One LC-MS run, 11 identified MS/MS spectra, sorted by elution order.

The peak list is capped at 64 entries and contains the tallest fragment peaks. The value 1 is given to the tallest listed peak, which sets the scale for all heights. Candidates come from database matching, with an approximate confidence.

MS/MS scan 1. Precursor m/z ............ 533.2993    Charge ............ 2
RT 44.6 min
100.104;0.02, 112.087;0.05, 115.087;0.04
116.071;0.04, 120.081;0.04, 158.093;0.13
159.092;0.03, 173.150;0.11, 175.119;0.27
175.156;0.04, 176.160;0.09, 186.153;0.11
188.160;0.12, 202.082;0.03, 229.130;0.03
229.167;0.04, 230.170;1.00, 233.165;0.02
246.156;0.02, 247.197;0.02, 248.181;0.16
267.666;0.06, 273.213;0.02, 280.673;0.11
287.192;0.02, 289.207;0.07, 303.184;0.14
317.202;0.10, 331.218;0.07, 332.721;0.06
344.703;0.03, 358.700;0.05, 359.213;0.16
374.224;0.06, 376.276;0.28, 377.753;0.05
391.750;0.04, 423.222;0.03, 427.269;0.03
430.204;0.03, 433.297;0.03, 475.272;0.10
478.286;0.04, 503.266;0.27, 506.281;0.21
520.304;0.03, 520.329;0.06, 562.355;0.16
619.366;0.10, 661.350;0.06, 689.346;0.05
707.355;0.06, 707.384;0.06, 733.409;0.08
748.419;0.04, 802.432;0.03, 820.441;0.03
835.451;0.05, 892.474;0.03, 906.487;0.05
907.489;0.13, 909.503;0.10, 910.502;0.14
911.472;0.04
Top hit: [TMT6plex]-EFINSAR
Match confidence: secure
Calculated mass: 1064.5817 Da; Bond coverage: 6 of 6; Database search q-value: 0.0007
Fragment ions: 112.087 imm(R-NH3); 120.081 imm(F); 158.093 y1-NH3; 175.119 y1; 229.130 y2-NH3; 230.170 whole tag; 246.156 y2; 331.218 a1; 359.213 b1; 430.204 y4-NH3; 478.286 a2; 506.281 b2; 619.366 b3; 707.384 y6; 733.409 b4; 802.432 b5-H2O; 820.441 b5

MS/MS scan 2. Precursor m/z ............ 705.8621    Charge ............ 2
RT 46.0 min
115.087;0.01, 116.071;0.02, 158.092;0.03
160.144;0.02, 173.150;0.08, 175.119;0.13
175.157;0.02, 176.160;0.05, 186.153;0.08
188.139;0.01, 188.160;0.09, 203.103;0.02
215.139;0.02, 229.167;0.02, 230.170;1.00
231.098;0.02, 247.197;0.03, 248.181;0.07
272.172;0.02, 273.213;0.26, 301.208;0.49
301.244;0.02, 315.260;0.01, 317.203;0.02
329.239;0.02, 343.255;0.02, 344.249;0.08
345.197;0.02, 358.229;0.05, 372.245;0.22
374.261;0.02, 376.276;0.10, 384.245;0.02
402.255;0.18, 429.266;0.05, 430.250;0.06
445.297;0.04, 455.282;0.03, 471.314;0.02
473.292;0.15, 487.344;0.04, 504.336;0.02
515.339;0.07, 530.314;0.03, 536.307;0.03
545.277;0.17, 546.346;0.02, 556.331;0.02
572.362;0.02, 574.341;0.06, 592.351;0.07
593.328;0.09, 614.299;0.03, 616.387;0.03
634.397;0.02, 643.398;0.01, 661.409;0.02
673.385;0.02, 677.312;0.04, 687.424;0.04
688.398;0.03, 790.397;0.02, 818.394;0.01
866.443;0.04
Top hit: [TMT6plex]-AEDC[Carbamidomethyl]IGC[Carbamidomethyl]K[TMT6plex]
Match confidence: secure
Calculated mass: 1409.7049 Da; Bond coverage: 6 of 7; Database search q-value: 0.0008
Fragment ions: 230.170 whole tag; 273.213 a1; 301.208 b1; 345.197 y4-NH3²⁺; 376.276 y1; 402.255 a2; 430.250 b2; 536.307 y2; 545.277 b3; 593.328 y3; 688.398 y4-H2O; 790.397 a5; 818.394 b5; 866.443 y5

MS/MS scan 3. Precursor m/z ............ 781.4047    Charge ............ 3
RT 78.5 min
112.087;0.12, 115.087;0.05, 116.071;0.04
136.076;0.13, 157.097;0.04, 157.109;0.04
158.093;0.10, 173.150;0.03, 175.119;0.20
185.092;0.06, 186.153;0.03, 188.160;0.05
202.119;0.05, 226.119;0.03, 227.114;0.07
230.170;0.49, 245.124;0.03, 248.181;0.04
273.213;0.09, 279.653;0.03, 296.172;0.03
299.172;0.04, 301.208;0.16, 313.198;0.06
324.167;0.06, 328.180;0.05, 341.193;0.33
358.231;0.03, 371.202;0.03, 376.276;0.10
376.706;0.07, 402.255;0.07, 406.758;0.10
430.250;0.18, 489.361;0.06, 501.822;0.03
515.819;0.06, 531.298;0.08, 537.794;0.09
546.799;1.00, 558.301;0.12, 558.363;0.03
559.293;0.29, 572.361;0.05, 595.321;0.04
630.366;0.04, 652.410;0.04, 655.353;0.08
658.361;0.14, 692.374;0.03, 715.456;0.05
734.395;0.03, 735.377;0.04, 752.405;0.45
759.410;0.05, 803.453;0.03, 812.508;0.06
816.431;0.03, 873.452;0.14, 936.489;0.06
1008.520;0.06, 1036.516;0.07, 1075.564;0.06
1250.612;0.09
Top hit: [TMT6plex]-AEEVTGGYVDPSRPPPGAASR
Match confidence: secure
Calculated mass: 2341.1865 Da; Bond coverage: 13 of 20; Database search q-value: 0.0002
Fragment ions: 112.087 imm(R-NH3); 136.076 imm(Y); 157.097 internal-PS-CO; 157.109 y1-H2O; 158.093 y1-NH3; 175.119 y1; 185.092 internal-PS; 226.119 internal-PGA; 230.170 whole tag; 245.124 y2-NH3; 273.213 a1; 279.653 y6²⁺; 301.208 b1; 328.180 y7²⁺; 341.193 internal-PSR; 376.706 y8²⁺; 402.255 a2; 430.250 b2; 531.298 a3; 537.794 y11-H2O²⁺; 546.799 y11²⁺; 558.301 y6; 559.293 b3; 630.366 a4; 655.353 y7; 658.361 b4; 734.395 y8-H2O; 735.377 y14²⁺; 752.405 y8; 759.410 b5; 816.431 b6; 873.452 b7; 1008.520 a8; 1036.516 b8; 1075.564 y11-NH3; 1250.612 b10

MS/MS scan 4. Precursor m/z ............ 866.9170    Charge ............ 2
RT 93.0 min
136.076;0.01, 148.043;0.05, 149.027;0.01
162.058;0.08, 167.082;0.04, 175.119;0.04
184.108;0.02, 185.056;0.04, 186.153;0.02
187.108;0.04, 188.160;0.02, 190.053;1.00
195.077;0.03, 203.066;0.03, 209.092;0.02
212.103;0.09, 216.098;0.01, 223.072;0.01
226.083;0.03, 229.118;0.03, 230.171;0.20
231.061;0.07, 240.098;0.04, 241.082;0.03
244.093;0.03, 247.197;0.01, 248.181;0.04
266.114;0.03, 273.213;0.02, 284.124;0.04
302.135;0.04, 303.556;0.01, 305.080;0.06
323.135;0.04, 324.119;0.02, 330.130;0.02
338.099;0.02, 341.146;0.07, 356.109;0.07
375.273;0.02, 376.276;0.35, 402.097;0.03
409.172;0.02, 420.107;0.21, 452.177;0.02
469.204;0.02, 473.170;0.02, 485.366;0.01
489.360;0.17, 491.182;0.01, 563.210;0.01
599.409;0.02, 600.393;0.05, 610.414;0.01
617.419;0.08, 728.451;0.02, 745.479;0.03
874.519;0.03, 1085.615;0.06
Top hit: [Acetyl]-M[Oxidation]DDVEPNEQQLK[TMT6plex]
Match confidence: secure
Calculated mass: 1731.8188 Da; Bond coverage: 9 of 11; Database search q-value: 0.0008
Fragment ions: 162.058 a1; 184.108 internal-PN-CO; 190.053 b1; 203.066 internal-DD-CO; 212.103 internal-PN; 216.098 internal-NE-CO; 226.083 internal-NE-H2O; 229.118 internal-VE; 230.171 whole tag; 231.061 internal-DD; 241.082 b2-CH4SO; 244.093 internal-NE; 305.080 b2; 323.135 internal-EPN-H2O; 330.130 internal-DDV; 341.146 internal-EPN; 356.109 b3-CH4SO; 376.276 y1; 402.097 b3-H2O; 420.107 b3; 469.204 internal-PNEQ; 489.360 y2; 599.409 y3-H2O; 600.393 y3-NH3; 617.419 y3; 728.451 y4-NH3; 745.479 y4; 874.519 y5; 1085.615 y7

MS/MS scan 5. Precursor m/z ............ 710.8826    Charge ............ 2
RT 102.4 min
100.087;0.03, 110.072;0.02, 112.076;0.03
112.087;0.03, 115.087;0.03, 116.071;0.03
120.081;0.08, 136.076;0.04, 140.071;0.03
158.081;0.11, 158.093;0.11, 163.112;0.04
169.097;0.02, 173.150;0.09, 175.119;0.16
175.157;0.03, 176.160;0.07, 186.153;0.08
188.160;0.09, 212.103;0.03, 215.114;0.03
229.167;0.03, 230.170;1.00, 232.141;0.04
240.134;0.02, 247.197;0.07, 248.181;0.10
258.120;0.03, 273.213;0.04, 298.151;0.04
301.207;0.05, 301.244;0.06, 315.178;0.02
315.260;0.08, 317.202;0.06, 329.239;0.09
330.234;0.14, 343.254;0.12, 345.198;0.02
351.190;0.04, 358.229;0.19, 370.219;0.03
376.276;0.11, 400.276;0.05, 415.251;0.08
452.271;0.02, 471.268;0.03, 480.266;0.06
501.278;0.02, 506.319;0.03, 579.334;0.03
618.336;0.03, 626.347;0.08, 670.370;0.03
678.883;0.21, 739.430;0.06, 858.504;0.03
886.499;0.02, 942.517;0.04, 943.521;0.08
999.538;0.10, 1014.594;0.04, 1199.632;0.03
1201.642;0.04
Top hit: [TMT6plex]-QGPNLFGVM[Oxidation]GR
Match confidence: secure
Calculated mass: 1419.7496 Da; Bond coverage: 8 of 10; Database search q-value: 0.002
Fragment ions: 112.087 imm(R-NH3); 120.081 imm(F); 158.093 y1-NH3; 175.119 y1; 215.114 y2-NH3; 230.170 whole tag; 232.141 y2; 315.178 y3-CH4SO; 330.234 a1; 358.229 b1; 415.251 b2; 471.268 y5-CH4SO; 618.336 y6-CH4SO; 626.347 b4; 678.883 p-CH4SO²⁺; 739.430 b5; 858.504 a6; 886.499 b6; 942.517 y9-CH4SO; 943.521 b7; 999.538 y10-CH4SO

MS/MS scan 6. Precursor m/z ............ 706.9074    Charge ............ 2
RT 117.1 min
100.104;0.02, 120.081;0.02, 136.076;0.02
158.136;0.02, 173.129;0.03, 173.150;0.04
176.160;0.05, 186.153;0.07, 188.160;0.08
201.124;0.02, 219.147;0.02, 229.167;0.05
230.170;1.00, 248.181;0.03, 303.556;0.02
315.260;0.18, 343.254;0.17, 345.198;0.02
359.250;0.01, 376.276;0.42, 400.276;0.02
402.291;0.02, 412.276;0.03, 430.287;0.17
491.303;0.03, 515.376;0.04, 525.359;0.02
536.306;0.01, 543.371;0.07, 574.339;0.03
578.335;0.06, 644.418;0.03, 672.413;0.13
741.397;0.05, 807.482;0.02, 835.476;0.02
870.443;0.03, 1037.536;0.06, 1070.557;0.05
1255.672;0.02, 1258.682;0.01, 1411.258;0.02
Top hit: [TMT6plex]-ISLEYSDK[TMT6plex]
Match confidence: secure
Calculated mass: 1411.7964 Da; Bond coverage: 7 of 7; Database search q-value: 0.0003
Fragment ions: 136.076 imm(Y); 173.129 internal-SL-CO; 201.124 internal-SL; 230.170 whole tag; 315.260 a1; 343.254 b1; 359.250 y1-NH3; 376.276 y1; 402.291 a2; 412.276 b2-H2O; 430.287 b2; 491.303 y2; 515.376 a3; 525.359 b3-H2O; 543.371 b3; 578.335 y3; 644.418 a4; 672.413 b4; 741.397 y4; 807.482 a5; 835.476 b5; 870.443 y5; 1037.536 b7; 1070.557 y7

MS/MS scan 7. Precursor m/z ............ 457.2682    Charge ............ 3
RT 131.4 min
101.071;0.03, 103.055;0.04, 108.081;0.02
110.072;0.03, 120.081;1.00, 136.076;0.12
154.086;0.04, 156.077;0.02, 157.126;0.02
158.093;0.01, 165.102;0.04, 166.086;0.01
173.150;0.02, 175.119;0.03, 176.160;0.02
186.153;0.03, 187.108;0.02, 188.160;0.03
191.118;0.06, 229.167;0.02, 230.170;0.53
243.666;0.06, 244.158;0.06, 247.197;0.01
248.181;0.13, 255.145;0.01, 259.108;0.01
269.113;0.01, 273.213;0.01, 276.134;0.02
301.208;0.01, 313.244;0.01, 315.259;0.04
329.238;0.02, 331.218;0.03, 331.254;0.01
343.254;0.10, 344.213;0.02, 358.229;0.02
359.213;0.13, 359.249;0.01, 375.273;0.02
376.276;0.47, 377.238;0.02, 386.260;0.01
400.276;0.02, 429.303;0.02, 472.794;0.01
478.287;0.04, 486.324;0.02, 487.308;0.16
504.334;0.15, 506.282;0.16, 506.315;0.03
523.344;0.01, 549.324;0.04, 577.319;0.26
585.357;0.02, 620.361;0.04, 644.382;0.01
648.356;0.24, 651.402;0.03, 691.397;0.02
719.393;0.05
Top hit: [TMT6plex]-EFAAAFQK[TMT6plex]
Match confidence: secure
Calculated mass: 1368.7807 Da; Bond coverage: 7 of 7; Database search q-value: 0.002
Fragment ions: 101.071 imm(Q); 120.081 imm(F); 230.170 whole tag; 244.158 y2-NH3²⁺; 276.134 internal-FQ; 331.218 a1; 359.213 b1; 359.249 y1-NH3; 376.276 y1; 478.287 a2; 486.324 y2-H2O; 487.308 y2-NH3; 504.334 y2; 506.282 b2; 549.324 a3; 577.319 b3; 620.361 a4; 648.356 b4; 651.402 y3; 691.397 a5; 719.393 b5

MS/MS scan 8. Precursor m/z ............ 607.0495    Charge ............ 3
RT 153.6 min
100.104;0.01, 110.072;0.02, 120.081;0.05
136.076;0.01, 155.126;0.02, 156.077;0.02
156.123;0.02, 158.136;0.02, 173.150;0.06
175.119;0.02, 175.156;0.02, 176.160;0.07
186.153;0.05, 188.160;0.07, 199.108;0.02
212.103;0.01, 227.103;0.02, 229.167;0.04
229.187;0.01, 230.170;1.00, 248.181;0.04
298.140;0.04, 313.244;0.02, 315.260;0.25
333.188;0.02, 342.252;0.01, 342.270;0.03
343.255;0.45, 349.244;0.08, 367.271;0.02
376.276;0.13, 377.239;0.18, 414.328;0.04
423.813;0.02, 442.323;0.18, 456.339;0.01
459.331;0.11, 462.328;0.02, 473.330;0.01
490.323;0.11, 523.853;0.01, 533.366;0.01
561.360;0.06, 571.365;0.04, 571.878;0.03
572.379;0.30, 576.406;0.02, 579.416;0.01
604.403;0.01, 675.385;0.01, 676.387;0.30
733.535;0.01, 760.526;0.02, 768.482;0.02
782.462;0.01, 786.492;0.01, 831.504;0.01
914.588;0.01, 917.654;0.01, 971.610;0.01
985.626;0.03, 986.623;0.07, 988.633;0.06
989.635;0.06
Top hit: [TMT6plex]-FLADPEALK[TMT6plex]K[TMT6plex]
Match confidence: secure
Calculated mass: 1818.1224 Da; Bond coverage: 9 of 9; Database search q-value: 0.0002
Fragment ions: 120.081 imm(F); 230.170 whole tag; 298.140 internal-PEA; 349.244 a1; 367.271 y2²⁺; 376.276 y1; 377.239 b1; 423.813 y3²⁺; 459.331 y4²⁺; 462.328 a2; 490.323 b2; 523.853 y5²⁺; 533.366 a3; 561.360 b3; 572.379 y6²⁺; 676.387 b4; 733.535 y2; 768.482 internal-PEALK[TMT6plex]; 917.654 y4

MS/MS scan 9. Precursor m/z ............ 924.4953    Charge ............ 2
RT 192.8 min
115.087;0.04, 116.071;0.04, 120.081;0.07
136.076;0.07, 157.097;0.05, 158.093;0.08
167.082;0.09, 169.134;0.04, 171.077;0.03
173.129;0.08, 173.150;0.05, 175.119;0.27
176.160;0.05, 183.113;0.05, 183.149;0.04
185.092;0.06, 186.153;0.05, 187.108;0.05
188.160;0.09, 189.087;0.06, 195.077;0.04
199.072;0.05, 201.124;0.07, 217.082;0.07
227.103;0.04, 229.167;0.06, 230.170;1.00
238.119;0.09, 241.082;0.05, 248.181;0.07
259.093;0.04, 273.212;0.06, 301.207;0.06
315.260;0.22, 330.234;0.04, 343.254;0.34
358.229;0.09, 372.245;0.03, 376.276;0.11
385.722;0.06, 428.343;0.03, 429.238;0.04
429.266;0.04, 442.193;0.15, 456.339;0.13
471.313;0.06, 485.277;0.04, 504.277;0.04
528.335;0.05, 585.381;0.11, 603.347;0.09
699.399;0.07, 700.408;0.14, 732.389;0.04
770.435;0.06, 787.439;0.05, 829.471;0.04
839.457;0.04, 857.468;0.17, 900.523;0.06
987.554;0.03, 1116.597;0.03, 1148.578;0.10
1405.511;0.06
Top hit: [TMT6plex]-LLEDSLSEEVLSER
Match confidence: secure
Calculated mass: 1846.9727 Da; Bond coverage: 11 of 13; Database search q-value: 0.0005
Fragment ions: 158.093 y1-NH3; 175.119 y1; 230.170 whole tag; 315.260 a1; 343.254 b1; 428.343 a2; 429.238 internal-EVLS; 456.339 b2; 504.277 y4; 585.381 b3; 603.347 y5; 700.408 b4; 732.389 y6; 787.439 b5; 900.523 b6; 987.554 b7; 1116.597 b8; 1148.578 y10

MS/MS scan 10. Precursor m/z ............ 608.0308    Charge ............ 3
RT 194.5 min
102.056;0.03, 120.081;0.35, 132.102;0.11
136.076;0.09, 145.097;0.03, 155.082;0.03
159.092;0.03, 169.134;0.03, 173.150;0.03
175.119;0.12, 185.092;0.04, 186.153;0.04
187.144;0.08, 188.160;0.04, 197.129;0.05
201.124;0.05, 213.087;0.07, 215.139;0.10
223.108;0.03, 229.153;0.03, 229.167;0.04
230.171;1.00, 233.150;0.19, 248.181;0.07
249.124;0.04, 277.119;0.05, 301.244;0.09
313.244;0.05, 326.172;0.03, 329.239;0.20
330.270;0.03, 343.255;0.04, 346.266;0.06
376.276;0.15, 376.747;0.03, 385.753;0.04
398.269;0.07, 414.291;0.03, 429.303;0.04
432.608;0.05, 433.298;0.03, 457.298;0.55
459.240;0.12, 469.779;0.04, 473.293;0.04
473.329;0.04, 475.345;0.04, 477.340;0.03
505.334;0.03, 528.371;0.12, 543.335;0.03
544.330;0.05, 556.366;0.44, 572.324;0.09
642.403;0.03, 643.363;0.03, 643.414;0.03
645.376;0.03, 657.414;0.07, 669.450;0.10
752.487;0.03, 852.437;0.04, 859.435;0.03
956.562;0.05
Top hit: [TMT6plex]-VQVLTADK[TMT6plex]FETL
Match confidence: secure
Calculated mass: 1821.0653 Da; Bond coverage: 8 of 11; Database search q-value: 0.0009
Fragment ions: 102.056 imm(E); 120.081 imm(F); 132.102 y1; 215.139 y2-H2O; 230.171 whole tag; 233.150 y2; 249.124 internal-FE-CO; 277.119 internal-FE; 301.244 a1; 329.239 b1; 429.303 a2; 457.298 b2; 473.293 internal-DK[TMT6plex]; 477.340 internal-K[TMT6plex]F-CO; 505.334 internal-K[TMT6plex]F; 528.371 a3; 544.330 internal-ADK[TMT6plex]; 556.366 b3; 645.376 internal-TADK[TMT6plex]; 657.414 b8²⁺; 669.450 b4; 752.487 b5-H2O; 956.562 b7

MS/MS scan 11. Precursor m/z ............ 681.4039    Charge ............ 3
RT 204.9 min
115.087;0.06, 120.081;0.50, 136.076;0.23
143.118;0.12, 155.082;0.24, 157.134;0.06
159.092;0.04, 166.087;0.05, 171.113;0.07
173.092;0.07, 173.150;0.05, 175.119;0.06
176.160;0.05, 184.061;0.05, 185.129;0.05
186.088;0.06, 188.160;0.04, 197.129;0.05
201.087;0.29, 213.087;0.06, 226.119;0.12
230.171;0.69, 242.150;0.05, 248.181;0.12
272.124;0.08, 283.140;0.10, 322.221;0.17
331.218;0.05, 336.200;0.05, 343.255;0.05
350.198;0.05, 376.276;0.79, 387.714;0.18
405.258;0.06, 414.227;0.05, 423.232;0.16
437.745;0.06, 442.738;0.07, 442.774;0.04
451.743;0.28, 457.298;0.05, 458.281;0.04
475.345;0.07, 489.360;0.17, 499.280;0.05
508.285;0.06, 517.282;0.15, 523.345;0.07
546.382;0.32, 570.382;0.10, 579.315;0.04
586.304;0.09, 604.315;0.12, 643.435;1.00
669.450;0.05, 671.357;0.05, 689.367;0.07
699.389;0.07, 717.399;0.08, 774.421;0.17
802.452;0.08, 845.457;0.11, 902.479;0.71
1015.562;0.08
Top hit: [TMT6plex]-TADSLGAGLAEAIPGLK[TMT6plex]
Match confidence: secure
Calculated mass: 2041.1825 Da; Bond coverage: 12 of 16; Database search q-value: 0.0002
Fragment ions: 143.118 internal-LG-CO; 155.082 internal-PG; 157.134 internal-LA-CO; 171.113 internal-LG; 173.092 internal-AE-CO; 185.129 internal-LA; 186.088 internal-GAG; 201.087 internal-AE; 230.171 whole tag; 242.150 internal-LGA; 272.124 internal-AEA; 322.221 y4²⁺; 331.218 b1; 376.276 y1; 489.360 y2; 517.282 b3; 546.382 y3; 586.304 b4-H2O; 604.315 b4; 643.435 y4; 699.389 b5-H2O; 717.399 b5; 774.421 b6; 845.457 b7; 902.479 b8; 1015.562 b9

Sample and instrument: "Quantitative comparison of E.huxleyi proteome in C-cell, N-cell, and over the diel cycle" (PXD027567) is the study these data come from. Sample from Emiliania huxleyi. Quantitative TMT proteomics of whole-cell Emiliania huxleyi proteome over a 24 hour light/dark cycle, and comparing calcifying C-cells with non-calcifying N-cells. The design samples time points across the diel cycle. Digestion enzyme: trypsin. Setup: Q Exactive HF, HCD.